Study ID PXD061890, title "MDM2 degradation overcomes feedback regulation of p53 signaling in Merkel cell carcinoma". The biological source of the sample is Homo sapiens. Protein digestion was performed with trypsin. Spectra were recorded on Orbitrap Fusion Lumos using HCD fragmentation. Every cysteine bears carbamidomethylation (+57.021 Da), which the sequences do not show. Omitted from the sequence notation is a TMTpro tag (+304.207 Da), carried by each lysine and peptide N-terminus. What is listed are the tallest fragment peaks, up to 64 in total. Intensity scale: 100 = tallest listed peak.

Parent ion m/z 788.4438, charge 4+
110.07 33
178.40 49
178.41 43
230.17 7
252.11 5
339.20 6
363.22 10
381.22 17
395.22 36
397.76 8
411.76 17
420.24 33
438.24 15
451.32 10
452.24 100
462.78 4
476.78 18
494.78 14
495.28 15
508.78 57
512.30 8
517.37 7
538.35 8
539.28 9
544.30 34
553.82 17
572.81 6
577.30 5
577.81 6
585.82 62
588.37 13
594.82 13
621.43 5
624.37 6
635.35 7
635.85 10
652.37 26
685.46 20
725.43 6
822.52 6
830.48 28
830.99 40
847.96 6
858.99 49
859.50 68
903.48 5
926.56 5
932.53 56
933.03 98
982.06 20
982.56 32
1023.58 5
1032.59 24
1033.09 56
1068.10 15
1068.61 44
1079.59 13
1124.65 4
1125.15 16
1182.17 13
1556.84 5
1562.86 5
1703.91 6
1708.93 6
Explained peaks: [(451.32, "y1"), (538.35, "y2"), (1079.59, "y7"), (830.48, "y12²⁺"), (858.99, "y13²⁺"), (932.53, "y14²⁺"), (982.06, "y15²⁺"), (1032.59, "y16²⁺"), (1068.10, "y17²⁺"), (1124.65, "y18²⁺"), (539.28, "b2"), (652.37, "b3"), (395.22, "b4²⁺"), (452.24, "b5²⁺"), (508.78, "b6²⁺"), (544.30, "b7²⁺"), (594.82, "b8²⁺"), (1023.58, "y16-H2O²⁺"), (588.37, "b3-CH4SO"), (725.43, "b4-CH4SO"), (585.82, "b8-H2O²⁺"), (635.35, "b9-H2O²⁺"), (624.37, "a3"), (252.11, "int(HN)"), (110.07, "H immonium"), (635.85, "b9-H2O²⁺ M+1"), (830.99, "y12²⁺ M+1"), (859.50, "y13²⁺ M+1"), (933.03, "y14²⁺ M+1"), (982.56, "y15²⁺ M+1"), (1033.09, "y16²⁺ M+1")]
Best hit: M(ox)SLHNLATVFGPTLLRPSEVESK (99%)
Modifications: oxidation on M1
Chemical formula: C128[13C]14H234N32[15N]4O41S
Error: +1.8 ppm
Share of listed intensity explained: 68%
Bonds covered: 13 of 22
Neutral mass: 3149.746 Da